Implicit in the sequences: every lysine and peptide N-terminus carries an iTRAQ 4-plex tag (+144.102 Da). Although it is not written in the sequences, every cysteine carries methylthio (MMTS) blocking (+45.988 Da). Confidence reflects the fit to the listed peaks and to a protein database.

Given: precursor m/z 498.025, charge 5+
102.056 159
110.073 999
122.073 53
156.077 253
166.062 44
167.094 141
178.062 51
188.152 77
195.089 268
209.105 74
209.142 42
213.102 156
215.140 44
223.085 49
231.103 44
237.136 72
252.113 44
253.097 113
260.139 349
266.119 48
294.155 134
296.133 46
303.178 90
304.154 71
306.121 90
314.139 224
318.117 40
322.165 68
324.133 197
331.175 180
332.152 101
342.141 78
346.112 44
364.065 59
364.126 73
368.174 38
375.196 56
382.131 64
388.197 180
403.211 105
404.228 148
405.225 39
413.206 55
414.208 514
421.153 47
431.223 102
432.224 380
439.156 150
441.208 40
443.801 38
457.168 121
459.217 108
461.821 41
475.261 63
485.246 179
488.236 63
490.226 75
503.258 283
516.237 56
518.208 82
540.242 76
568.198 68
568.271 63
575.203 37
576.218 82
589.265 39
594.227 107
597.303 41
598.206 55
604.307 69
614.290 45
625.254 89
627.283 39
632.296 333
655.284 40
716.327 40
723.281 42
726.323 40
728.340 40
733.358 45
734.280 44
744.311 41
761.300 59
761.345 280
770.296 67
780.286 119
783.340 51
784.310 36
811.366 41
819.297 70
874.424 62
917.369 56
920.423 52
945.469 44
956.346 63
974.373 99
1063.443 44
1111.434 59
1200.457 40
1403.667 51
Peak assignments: 156.077 y1, 213.102 y2, 342.141 y3, 457.168 y4, 594.227 y5, 723.281 y6, 780.286 y7, 974.373 y9, 1111.434 y10, 260.139 b1, 331.175 b2, 432.224 b3, 503.258 b4, 632.296 b5, 761.345 b6, 874.424 b7, 945.469 b8, 195.089 y2-H2O, 324.133 y3-H2O, 439.156 y4-H2O, 576.218 y5-H2O, 956.346 y9-H2O, 414.208 b3-H2O, 485.246 b4-H2O, 614.290 b5-H2O, 303.178 a2, 404.228 a3, 475.261 a4, 604.307 a5, 209.105 internal AH, 209.142 internal HV-CO, 237.136 internal HV, 294.155 internal GHV, 102.056 immonium E, 110.073 immonium H
Peptide call: DATAEELAHGHVHGHGEHDEGH (confident)
Monoisotopic mass: 2485.0877 Da
Explained intensity: 61%
Bond coverage: 17 of 21
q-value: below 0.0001
Protein: Peptidyl-prolyl cis-trans isomerase (DN052_07300, A0A2W1K6Y5)
Location: 141-162
Protein's organism: Acidithiobacillus ferrooxidans
Neutral mass: 2485.089 Da

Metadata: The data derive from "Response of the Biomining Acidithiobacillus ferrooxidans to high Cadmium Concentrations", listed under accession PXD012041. The sample derives from Acidithiobacillus ferrooxidans ATCC 53993. Cells washed, sonicated; proteins precipitated, reduced (TCEP), alkylated (MMTS), trypsin-digested, iTRAQ 4-plex labelled (114 control, 115 adapted 100 mM CdSO4, 116 75 mM CdSO4 shock), pooled; nanoLC C18 250 min gradient, TripleTOF 5600 IDA. Sample conditions: strain: ATCC 53993; material: cells; itraq mix: control (114), adapted to 100 mM CdSO4 (115), 60 min shock in 75 mM CdSO4 (116). Proteins were digested with trypsin. Data were collected on TripleTOF 5600.